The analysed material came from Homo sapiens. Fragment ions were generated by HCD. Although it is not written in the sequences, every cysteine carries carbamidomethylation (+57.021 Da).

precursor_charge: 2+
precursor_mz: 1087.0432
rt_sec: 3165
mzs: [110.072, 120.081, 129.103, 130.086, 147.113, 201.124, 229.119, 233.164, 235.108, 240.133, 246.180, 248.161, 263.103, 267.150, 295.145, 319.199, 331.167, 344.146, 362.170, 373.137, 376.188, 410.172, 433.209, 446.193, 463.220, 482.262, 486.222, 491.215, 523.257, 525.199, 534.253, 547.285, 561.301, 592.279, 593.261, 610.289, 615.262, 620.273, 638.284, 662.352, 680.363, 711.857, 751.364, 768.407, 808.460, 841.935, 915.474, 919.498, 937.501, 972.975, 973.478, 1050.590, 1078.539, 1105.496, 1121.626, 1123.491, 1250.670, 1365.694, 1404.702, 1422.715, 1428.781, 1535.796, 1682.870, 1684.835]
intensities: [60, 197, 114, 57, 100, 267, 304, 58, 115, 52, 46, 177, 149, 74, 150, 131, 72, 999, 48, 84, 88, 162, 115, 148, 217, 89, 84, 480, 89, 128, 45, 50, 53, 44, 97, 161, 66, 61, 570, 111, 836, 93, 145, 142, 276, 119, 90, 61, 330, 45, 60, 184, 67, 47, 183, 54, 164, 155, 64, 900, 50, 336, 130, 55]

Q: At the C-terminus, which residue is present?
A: Lysine (K)

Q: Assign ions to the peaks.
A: Imm-F at 120.081 | y1-H2O at 129.103 | y1-NH3 at 130.086 | y1 at 147.113 | a2 at 201.124 | b2 at 229.119 | internal YA at 235.108 | y2 at 248.161 | internal DF at 263.103 | internal FF-CO at 267.150 | internal FF at 295.145 | y3 at 319.199 | b3 at 344.146 | internal PTY at 362.170 | internal GDEA at 373.137 | internal LDF at 376.188 | internal DFF at 410.172 | internal FIGD at 433.209 | a4 at 463.220 | y4 at 482.262 | b4 at 491.215 | internal LDFF at 523.257 | a5 at 610.289 | b5-H2O at 620.273 | b5 at 638.284 | y6-H2O at 662.352 | y6 at 680.363 | y13++ at 711.857 | b6 at 751.364 | y14++ at 768.407 | y7 at 808.460 | y15++ at 841.935 | y16++ at 915.474 | y8-H2O at 919.498 | y8 at 937.501 | y17++ at 972.975 | y17++ M+1 at 973.478 | y9 at 1050.590 | precursor-NH3++ at 1078.539 | b10-H2O at 1105.496 | y10 at 1121.626 | b10 at 1123.491 | y11 at 1250.670 | y12 at 1365.694 | y13-H2O at 1404.702 | y13 at 1422.715 | y14 at 1535.796 | y15 at 1682.870

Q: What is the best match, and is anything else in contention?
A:
* DLDFFIGDEAIEKPTYATK | 99%

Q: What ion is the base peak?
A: m/z: 344.146 | Ion: b3 | Description: the first 3 residues (DLD), charge 1+

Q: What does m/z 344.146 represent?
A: m/z 344.146 is b3: the first 3 residues (DLD), charge 1+.